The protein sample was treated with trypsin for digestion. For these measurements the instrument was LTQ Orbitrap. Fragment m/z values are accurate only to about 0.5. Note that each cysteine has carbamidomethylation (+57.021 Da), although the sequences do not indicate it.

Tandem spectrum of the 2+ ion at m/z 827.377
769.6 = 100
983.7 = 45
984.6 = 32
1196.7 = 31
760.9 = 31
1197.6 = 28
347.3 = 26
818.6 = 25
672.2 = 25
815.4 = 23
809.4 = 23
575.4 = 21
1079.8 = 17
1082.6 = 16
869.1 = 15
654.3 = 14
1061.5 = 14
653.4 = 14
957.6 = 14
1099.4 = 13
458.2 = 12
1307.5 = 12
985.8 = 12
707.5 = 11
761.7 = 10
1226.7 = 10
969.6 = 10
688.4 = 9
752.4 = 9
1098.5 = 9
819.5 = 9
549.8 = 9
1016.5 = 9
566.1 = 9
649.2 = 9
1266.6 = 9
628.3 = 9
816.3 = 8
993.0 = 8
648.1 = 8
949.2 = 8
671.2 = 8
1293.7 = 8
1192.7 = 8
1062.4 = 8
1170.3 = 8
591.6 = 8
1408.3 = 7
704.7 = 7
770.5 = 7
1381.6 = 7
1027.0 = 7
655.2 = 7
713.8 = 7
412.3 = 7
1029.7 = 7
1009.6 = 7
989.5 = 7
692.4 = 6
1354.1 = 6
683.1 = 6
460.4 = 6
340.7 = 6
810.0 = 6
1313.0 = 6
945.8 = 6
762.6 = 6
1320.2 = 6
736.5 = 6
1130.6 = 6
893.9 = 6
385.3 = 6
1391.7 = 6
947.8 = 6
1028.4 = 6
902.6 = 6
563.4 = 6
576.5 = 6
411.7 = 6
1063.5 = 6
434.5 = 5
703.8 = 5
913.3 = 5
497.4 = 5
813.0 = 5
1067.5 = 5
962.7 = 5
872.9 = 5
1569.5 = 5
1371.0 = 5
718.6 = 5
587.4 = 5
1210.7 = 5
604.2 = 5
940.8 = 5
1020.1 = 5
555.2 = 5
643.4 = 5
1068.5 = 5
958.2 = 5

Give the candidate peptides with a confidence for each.
EDNVNVS(ph)QIDLTAR [99%]

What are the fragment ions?
347.3 is y3; 458.2 is b4; 460.4 is y4; 555.2 is b5-NH3; 575.4 is y5; 576.5 is y5 M+1; 643.4 is a6; 653.4 is b6-H2O; 654.3 is b6-NH3; 655.2 is b6-NH3 M+1; 671.2 is b6; 688.4 is y6; 818.6 is precursor-H2O++; 983.7 is y8; 1061.5 is b9-H2O; 1082.6 is y9; 1196.7 is y10; 1307.5 is b11; 1381.6 is b13-H3PO4

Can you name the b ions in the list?
b4, b6 and b11.

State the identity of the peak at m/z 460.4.
The identity of the m/z 460.4 peak is y4: the last 4 residues (LTAR), charge 1+.

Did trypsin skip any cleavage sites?
No.